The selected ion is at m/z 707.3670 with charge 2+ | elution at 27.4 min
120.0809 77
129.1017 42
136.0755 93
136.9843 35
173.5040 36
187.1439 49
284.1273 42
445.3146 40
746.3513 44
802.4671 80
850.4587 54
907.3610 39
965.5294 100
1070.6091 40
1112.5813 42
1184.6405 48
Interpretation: ETAFYEDILGKK (confidence 90%)
Formula: C65H100N14O21
Calculated monoisotopic mass: 1412.7187 Da
Error: +0.5 ppm
Bonds covered: 4 of 11
From protein: SEC-C domain-containing protein (CPZ25_016850, A0A4P9CDZ7)
Location: 33-44
Measured neutral mass: 1412.719 Da
Residues whose order the peaks leave open: E1-A3, E6-I8, L9-K12
Matched peaks: 120.08 (immonium F); 129.10 (y(1)-H2O); 136.08 (immonium Y); 284.13 (b(3)-H2O); 445.31 (y(4)); 802.47 (y(7)); 965.53 (y(8)); 1112.58 (y(9))

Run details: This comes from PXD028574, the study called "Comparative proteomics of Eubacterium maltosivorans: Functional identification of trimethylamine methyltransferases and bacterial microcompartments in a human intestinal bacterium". The biological source of the sample is Eubacterium maltosivorans. Sample conditions: material: cells; medium: basal medium with 2.5 g/L peptone and 2.5 g/L yeast extract; treatment: carnitine; dose: 20 mM; time: late exponential phase. Digested with trypsin. Spectra were acquired by HCD fragmentation; the instrument was Orbitrap Exploris 480.